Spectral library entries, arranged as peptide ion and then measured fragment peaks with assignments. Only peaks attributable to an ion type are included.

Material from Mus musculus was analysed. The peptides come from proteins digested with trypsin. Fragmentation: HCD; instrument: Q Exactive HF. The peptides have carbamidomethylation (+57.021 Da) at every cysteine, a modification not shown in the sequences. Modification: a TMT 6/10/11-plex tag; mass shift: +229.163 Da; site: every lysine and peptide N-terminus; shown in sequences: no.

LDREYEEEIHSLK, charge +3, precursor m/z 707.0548
136.076 14 Y immonium
225.098 23 internal-HS
230.170 75 whole tag
251.150 8 internal-IH
259.092 5 internal-EE
307.695 6 b3++
338.182 7 internal-IHS
343.254 6 b1+
348.223 9 y4-H2O++
357.229 11 y4++
376.275 65 y1+
458.281 16 b2+
489.360 41 y2+
518.270 8 b6++
558.382 6 y3-H2O+
576.392 100 y3+
582.791 20 b7++
597.358 3 b3-NH3+
614.383 6 b3+
647.312 29 b8++
695.440 9 y4-H2O+
703.854 6 b9++
713.451 41 y4+
726.399 17 b4-NH3+
806.894 5 b11-H2O++
826.535 5 y5+
889.461 8 b5-NH3+
955.578 5 y6+
1018.505 7 b6-NH3+
1035.530 7 b6+
1136.578 7 a7+
1147.546 10 b7-NH3+
1164.575 13 b7+
1265.622 35 a8+
1276.593 14 b8-NH3+
1293.617 47 b8+
1378.703 16 a9+
1406.700 14 b9+
Estimated probability: 99%

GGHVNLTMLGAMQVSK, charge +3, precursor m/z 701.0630
200.140 5 internal-NL-CO
228.134 8 internal-NL
230.170 100 whole tag
233.096 6 internal-TM
241.140 5 b3++
242.150 4 internal-LGA
260.107 9 internal-MQ
290.674 16 b4++
347.695 85 b5++
376.275 59 y1+
404.238 28 b6++
445.297 8 y2-H2O+
445.756 54 b7-H2O++
453.278 19 a3+
454.762 17 b7++
463.308 90 y2+
481.272 93 b3+
511.277 9 b8-H2O++
552.347 8 a4+
562.377 43 y3+
580.340 29 b4+
673.409 9 y4-NH3+
690.436 24 y4+
694.384 29 b5+
779.472 5 a6+
807.468 7 b6+
821.474 7 y5+
949.533 7 y7+
Estimated probability: 99%

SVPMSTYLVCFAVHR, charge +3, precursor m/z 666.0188
120.081 13 F immonium
133.043 4 C(cam) immonium
136.076 100 Y immonium
158.092 2 y1-NH3+
175.119 26 y1+
230.170 17 whole tag
237.135 5 internal-VH
260.106 5 internal-VC
280.112 7 internal-CF-CO
295.152 17 y2-NH3+
308.106 5 internal-CF
312.178 9 y2+
317.202 19 b1+
379.143 15 internal-CFA
388.275 15 a2+
394.220 5 y3-NH3+
398.260 4 b2-H2O+
411.246 6 y3+
416.270 75 b2+
478.212 6 internal-VCFA
482.284 12 y4+
616.369 5 a4+
629.352 16 y5+
644.364 18 b4+
713.386 9 b5-H2O+
731.396 15 b5+
772.356 3 y6-NH3+
789.382 25 y6+
804.447 5 a6+
814.432 27 b6-H2O+
832.444 24 b6+
888.452 25 y7+
967.512 3 a7+
977.500 4 b7-H2O+
995.508 11 b7+
1001.535 9 y8+
1164.598 2 y9+
Estimated probability: 99%

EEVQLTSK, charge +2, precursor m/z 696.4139
228.134 4 internal-VQ
230.170 100 whole tag
331.218 21 a1+
339.166 4 internal-EVQ-H2O
357.178 2 internal-EVQ
359.212 34 b1+
376.276 22 y1+
445.297 3 y2-H2O+
460.260 24 a2+
463.308 20 y2+
488.255 66 b2+
546.345 1 y3-H2O+
559.329 14 a3+
564.356 31 y3+
587.324 31 b3+
677.440 17 y4+
687.387 10 a4+
715.383 54 b4+
788.472 4 y5-NH3+
800.471 5 a5+
805.498 9 y5+
828.467 13 b5+
904.568 9 y6+
911.504 4 b6-H2O+
929.515 6 b6+
1016.546 4 b7+
1033.607 5 y7+
Estimated probability: 99%

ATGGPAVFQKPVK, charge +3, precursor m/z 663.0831
120.081 10 F immonium
169.097 3 internal-PA
230.170 100 whole tag
268.166 2 internal-PAV
273.212 13 a1+
276.135 2 internal-FQ
283.140 3 internal-GGPA
301.207 15 b1+
374.260 3 a2+
376.275 27 y1+
402.254 8 b2+
459.276 7 b3+
475.344 4 y2+
486.324 3 internal-QK
488.303 3 a4+
516.298 21 b4+
543.292 2 internal-PAVFQ
572.397 49 y3+
602.895 2 y6++
613.351 3 b5+
633.393 3 internal-FQK
656.393 11 a6+
684.388 26 b6+
708.424 6 b10++
755.461 8 a7+
783.456 19 b7+
900.549 2 internal-PAVFQK
929.654 5 y4+
930.524 8 b8+
1058.582 5 b9+
1204.779 6 y6+
Estimated probability: 99%

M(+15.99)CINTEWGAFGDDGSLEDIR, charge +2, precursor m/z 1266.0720
120.081 2 F immonium
158.092 6 y1-NH3+
159.092 2 W immonium
175.119 28 y1+
201.124 3 internal-SL
230.171 31 whole tag
271.176 7 y2-NH3+
288.203 100 y2+
358.161 3 internal-LED
377.206 3 b1+
403.230 6 y3+
435.151 1 internal-FGDD
473.238 15 b2-CH4SO+
532.273 1 y4+
537.236 4 b2+
586.323 7 b3-CH4SO+
700.366 10 b4-CH4SO+
772.385 1 y7-NH3+
789.410 28 y7+
801.413 6 b5-CH4SO+
886.430 2 y8-H2O+
904.437 12 y8+
930.456 14 b6-CH4SO+
994.456 1 b6+
1076.484 3 y10+
1116.535 3 b7-CH4SO+
1173.554 4 b8-CH4SO+
1223.550 1 y11+
1244.592 4 b9-CH4SO+
1294.586 1 y12+
1351.619 4 y13+
1537.689 4 y14+
Estimated probability: 99%